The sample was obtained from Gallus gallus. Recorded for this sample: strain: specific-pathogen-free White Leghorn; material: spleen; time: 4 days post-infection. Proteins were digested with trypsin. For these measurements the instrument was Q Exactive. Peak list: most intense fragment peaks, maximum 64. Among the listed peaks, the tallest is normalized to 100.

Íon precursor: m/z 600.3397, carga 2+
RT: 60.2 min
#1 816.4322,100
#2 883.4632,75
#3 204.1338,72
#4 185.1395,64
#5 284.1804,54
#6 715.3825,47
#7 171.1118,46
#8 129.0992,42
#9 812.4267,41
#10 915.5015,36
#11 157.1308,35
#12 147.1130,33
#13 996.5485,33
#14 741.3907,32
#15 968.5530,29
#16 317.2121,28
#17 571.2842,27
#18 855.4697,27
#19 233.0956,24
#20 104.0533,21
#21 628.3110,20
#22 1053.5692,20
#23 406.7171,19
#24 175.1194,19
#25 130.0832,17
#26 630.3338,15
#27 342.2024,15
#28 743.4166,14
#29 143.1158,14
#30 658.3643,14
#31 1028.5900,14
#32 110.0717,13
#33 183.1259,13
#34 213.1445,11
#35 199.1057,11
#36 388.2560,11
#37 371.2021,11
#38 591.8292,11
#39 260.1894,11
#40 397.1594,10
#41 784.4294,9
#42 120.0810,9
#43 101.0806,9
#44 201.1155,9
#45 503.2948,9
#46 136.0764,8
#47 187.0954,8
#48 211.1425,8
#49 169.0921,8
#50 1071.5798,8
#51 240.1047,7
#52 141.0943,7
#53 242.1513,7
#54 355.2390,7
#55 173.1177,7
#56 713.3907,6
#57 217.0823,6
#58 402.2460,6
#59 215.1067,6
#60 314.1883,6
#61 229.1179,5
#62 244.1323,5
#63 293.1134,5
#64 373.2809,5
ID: KNAEQAVAQLK, probability 0.95
Modifications: none | Theoretical neutral mass: 1198.6670 Da | Mass error: -1.8 ppm | Intensity explained: 17% | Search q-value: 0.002 | Protein's organism: Gallus gallus | Observed mass: 1198.665 Da
Interpreted peaks: 147.1130 y_1; 388.2560 y_3; 1071.5798 y_10; 571.2842 b_5; 741.3907 b_7; 371.2021 b_7++; 812.4267 b_8; 406.7171 b_8++; 1053.5692 b_10; 713.3907 a_7; 784.4294 a_8; 591.8292 precursor-NH3++